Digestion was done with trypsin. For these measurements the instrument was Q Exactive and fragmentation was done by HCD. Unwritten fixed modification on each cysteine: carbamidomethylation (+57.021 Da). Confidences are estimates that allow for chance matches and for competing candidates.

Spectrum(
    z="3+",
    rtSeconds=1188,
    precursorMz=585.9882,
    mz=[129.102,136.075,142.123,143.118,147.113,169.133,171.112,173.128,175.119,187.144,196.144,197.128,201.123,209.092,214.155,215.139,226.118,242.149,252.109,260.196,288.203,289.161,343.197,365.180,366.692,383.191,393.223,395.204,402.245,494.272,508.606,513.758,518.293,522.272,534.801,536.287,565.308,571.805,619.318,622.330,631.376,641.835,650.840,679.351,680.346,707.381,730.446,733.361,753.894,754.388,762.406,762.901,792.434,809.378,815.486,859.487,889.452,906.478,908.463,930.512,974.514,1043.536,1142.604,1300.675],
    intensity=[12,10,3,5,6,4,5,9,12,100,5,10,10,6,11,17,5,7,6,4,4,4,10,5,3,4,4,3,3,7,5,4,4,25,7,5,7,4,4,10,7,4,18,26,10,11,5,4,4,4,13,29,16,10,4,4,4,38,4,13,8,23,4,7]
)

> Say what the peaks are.
int(IG-CO) = 143.12 | int(IG) = 171.11 | int(TV-CO) = 173.13 | y1 = 175.12 | a2 = 187.14 | b2-H2O = 197.13 | int(TV) = 201.12 | int(LQ-CO) = 214.16 | b2 = 215.14 | int(LQ) = 242.15 | int(HN) = 252.11 | b3 = 343.20 | y3 = 393.22 | int(GTVH) = 395.20 | y4 = 494.27 | y9-NH3^2 = 513.76 | y9^2 = 522.27 | y10^2 = 571.81 | y5 = 622.33 | y12-H2O^2 = 641.84 | y12^2 = 650.84 | y6 = 679.35 | y13^2 = 707.38 | y14-H2O^2 = 762.41 | y14-NH3^2 = 762.90 | y7 = 792.43 | y8-NH3 = 889.45 | y8 = 906.48 | y9 = 1043.54 | y10 = 1142.60 | y12 = 1300.68

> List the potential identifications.
TLQIGTVHNLGQTFAR - 0.99
Further peaks fit a co-eluting peptide: TPDEVLTEIR (2+, m/z 586.81): y2 = 288.20 | y4 = 518.29 | y5 = 631.38 | y6 = 730.45 | y7 = 859.49 | y8 = 974.51